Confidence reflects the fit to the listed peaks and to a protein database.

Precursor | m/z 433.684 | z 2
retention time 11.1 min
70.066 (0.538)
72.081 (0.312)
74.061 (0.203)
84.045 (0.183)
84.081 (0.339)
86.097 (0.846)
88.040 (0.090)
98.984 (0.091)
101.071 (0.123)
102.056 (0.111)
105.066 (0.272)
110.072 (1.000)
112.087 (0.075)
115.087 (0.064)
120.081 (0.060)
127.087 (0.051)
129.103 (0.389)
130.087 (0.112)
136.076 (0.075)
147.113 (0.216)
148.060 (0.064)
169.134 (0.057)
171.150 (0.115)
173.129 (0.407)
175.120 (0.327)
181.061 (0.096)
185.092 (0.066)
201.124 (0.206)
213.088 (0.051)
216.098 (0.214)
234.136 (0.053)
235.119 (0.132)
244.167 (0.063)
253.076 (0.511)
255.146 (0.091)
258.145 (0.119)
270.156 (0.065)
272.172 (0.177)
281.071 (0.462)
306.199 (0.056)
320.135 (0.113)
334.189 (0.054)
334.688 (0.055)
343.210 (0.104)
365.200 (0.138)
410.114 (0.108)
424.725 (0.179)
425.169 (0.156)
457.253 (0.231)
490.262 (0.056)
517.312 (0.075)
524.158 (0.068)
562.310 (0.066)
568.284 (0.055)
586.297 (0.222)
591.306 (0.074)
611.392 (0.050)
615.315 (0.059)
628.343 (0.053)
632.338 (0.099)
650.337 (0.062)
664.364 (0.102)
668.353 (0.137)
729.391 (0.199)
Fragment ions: [(110.072, "imm(H)"), (70.066, "imm(P)"), (253.076, "a2+"), (281.071, "b2+"), (175.120, "y1+"), (457.253, "y4+"), (586.297, "y5+"), (84.045, "imm(E-H2O)"), (272.172, "y2+"), (425.169, "parent-NH3++"), (102.056, "imm(E)"), (410.114, "b3+"), (343.210, "y3+"), (255.146, "y2-NH3+"), (112.087, "imm(R-NH3)"), (524.158, "b4+"), (568.284, "y5-H2O+")]
Rank 1: C[+39.9949]HENAPR
Confidence: leaning, 75%
Alternatives: nothing close
Neutral mass: 865.353 Da

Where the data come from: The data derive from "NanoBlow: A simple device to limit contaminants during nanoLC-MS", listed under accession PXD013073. Sample source (organism): Mus musculus. The sample: material: brain tryptic digest; dose: 100 ng peptide injected. Proteins were proteolysed with trypsin. Precursors were fragmented using HCD; instrument: Q Exactive.